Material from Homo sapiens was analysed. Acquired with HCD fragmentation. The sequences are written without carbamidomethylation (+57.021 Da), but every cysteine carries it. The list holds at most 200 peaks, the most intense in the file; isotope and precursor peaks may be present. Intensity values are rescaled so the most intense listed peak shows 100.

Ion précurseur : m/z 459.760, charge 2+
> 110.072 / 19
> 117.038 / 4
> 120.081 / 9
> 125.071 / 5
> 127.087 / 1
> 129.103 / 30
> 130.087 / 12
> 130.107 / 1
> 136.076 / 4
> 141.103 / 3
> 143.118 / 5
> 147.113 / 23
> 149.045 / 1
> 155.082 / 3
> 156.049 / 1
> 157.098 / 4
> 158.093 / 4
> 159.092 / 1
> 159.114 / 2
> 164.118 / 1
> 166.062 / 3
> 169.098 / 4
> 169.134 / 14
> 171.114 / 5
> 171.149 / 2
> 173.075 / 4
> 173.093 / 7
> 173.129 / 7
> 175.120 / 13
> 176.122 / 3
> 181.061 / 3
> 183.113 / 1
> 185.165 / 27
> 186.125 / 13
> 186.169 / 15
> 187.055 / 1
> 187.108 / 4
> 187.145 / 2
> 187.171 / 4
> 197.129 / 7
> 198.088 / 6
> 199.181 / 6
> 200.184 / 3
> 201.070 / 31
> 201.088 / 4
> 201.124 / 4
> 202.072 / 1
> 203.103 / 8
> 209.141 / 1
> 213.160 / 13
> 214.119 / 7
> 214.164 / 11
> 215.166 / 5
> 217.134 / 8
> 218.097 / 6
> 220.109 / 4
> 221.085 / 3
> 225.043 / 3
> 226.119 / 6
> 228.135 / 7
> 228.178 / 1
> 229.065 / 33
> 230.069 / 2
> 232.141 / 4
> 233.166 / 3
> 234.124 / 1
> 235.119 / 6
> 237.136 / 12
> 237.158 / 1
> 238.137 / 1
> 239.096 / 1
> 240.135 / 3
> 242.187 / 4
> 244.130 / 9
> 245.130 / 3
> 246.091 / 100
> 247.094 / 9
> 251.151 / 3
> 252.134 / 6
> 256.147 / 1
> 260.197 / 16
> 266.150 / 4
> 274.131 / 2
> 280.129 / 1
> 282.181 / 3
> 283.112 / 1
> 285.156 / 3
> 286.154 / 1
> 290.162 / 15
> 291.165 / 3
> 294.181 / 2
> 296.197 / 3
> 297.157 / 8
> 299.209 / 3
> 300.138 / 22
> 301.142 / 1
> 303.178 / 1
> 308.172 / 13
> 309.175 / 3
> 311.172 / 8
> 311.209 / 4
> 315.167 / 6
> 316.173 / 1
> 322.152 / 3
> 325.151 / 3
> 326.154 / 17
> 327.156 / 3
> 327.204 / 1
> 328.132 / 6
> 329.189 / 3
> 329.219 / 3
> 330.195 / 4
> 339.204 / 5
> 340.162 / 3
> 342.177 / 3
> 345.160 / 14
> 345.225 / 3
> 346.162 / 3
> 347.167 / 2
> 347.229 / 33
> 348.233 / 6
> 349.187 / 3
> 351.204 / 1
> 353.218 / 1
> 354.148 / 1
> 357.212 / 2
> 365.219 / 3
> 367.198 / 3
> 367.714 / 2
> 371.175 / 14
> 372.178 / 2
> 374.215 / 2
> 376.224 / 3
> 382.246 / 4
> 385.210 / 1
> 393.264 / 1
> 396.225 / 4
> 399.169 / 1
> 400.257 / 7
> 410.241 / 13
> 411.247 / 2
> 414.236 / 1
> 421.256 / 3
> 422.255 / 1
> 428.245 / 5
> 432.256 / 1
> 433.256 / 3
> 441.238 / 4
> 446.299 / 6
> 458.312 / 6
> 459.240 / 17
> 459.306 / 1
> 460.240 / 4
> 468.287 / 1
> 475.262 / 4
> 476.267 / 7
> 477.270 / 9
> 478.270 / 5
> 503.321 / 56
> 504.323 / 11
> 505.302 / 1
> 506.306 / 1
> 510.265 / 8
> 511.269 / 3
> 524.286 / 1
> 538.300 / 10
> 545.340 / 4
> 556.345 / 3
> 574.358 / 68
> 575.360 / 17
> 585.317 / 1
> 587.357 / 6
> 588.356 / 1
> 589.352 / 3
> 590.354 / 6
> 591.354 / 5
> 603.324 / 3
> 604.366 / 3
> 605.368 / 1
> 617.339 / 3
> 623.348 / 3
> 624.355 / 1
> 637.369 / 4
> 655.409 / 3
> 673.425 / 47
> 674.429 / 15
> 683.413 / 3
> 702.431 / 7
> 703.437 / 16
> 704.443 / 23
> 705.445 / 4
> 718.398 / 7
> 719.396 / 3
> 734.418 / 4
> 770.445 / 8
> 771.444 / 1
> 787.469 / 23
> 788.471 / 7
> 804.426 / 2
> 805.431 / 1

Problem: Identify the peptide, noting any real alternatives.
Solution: MNVAGVSLK, 99%

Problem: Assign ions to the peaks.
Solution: 147.113 = y(1) | 260.197 = y(2) | 347.229 = y(3) | 446.299 = y(4) | 503.321 = y(5) | 574.358 = y(6) | 673.425 = y(7) | 787.469 = y(8) | 246.091 = b(2) | 345.160 = b(3) | 129.103 = y(1)-18 | 130.087 = y(1)-17 | 242.187 = y(2)-18 | 329.219 = y(3)-18 | 556.345 = y(6)-18 | 770.445 = y(8)-17 | 229.065 = b(2)-17 | 328.132 = b(3)-17 | 399.169 = b(4)-17 | 218.097 = a(2) | 143.118 = int(VA-28) | 157.098 = int(GV) | 159.114 = int(VS-28) | 169.098 = int(VS-18) | 171.114 = int(VA) | 173.129 = int(SL-28) | 183.113 = int(SL-18) | 186.125 = int(NV-28) | 187.108 = int(VS) | 201.124 = int(SL) | 214.119 = int(NV) | 226.119 = int(GVS-18) | 228.135 = int(VAG) | 244.130 = int(GVS) | 285.156 = int(NVA) | 315.167 = int(AGVS) | 327.204 = int(VAGV) | 342.177 = int(NVAG) | 357.212 = int(GVSL) | 130.107 = y(1)-18 isotope | 230.069 = b(2)-17 isotope | 247.094 = b(2) isotope | 316.173 = int(AGVS) isotope | 346.162 = b(3) isotope | 348.233 = y(3) isotope | 504.323 = y(5) isotope | 575.360 = y(6) isotope | 674.429 = y(7) isotope | 771.444 = y(8)-17 isotope | 788.471 = y(8) isotope

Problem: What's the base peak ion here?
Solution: The signal at m/z 246.091 is annotated b(2): the first 2 residues (MN), charge 1+.